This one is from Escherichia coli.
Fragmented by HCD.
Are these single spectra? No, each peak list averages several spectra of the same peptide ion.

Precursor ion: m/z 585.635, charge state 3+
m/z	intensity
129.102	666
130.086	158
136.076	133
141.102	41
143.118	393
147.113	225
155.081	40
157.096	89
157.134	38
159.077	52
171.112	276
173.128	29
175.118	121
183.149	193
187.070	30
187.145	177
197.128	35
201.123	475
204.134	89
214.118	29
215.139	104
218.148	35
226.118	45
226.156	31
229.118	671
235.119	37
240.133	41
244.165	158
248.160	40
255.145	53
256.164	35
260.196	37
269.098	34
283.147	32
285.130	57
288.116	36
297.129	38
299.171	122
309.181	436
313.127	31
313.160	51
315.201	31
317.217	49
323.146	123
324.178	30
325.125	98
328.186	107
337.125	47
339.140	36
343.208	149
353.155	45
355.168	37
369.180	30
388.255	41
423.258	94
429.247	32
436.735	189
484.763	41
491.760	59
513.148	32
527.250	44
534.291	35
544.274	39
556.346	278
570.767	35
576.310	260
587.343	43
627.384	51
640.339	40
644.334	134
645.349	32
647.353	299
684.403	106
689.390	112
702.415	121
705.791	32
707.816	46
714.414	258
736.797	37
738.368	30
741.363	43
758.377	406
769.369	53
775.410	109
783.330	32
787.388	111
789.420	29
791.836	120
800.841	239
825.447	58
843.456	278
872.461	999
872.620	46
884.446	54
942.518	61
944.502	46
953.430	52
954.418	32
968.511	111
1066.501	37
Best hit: AN[Deamidated]TGVTLEPINSQNAPK (very high)
Modifications: deamidation on N2
Calculated mass: 1753.8846 Da
Protein: Glutamate/gamma-aminobutyrate antiporter (gadC, P63235)
Residues: 473-489
Taxon: Escherichia coli
Order not fixed by the main ion series: A1-N2, G4-E8, S12-Q13
Fragment assignments: [(129.102, "y1-H2O"), (130.086, "y1-NH3"), (147.113, "y1"), (159.077, "a2"), (187.070, "b2"), (226.156, "y2-H2O"), (244.165, "y2"), (288.116, "b3"), (315.201, "y3"), (429.247, "y4"), (484.763, "y9++"), (527.250, "b6-H2O"), (644.334, "y6"), (758.377, "y7"), (769.369, "b8-H2O"), (787.388, "b8"), (884.446, "b9"), (968.511, "y9")]